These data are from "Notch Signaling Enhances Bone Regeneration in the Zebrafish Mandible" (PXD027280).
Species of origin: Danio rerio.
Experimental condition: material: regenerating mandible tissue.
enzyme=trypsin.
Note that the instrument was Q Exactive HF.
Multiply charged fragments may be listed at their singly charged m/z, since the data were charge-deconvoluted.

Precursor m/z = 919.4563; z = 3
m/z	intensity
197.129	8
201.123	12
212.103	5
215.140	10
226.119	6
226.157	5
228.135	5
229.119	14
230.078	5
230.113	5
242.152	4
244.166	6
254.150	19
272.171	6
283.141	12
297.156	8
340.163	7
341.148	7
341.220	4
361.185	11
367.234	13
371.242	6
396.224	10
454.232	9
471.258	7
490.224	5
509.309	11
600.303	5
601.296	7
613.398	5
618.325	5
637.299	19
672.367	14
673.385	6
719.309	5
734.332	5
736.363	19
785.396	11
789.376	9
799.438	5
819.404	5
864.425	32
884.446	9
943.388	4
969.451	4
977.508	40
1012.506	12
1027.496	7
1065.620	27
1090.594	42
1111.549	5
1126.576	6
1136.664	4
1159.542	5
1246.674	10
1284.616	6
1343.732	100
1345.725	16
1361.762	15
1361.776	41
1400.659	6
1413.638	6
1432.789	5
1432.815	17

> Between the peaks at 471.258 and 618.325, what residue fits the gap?
The step is 147.067; phenylalanine (F) has residue mass 147.068 and matches it.

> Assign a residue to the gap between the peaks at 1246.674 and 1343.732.
For a gap of 97.058, the match is proline (P), with residue mass 97.053.

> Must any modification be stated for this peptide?
No reportable modification.

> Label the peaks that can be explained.
361.185: y3 +GER, 490.224: y4 +E, 637.299: y5 +F, 736.363: y6 +V, 864.425: y7 +Q, 977.508: y8 +I, 1090.594: y9 +L, 1246.674: y11 +GV, 1343.732: y12 +P, 672.367: y12^2, 230.113: b2 +QT, 471.258: b4 +QI, 618.325: b5 +F, 969.451: b8 +STY, 1413.638: b12, 212.103: b2-H2O, 340.163: b3-H2O, 341.148: b3-NH3, 454.232: b4-NH3, 600.303: b5-H2O, 601.296: b5-NH3, 789.376: b7-NH3, 226.119: internal QP, 228.135: internal QV, 230.078: internal DN, 242.152: internal QI, 254.150: internal PGV, 283.141: internal QPG, 341.220: internal IQV, 367.234: internal PGVL

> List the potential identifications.
QTQIFSTYSDNQPGVLIQVFEGER (confidence 99%)

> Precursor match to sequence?
The calculated m/z equals 919.4557; accordingly, the error equals +0.6 ppm.

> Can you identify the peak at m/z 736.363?
m/z: 736.363 | Ion: y6 | Description: the last 6 residues (VFEGER), charge 1+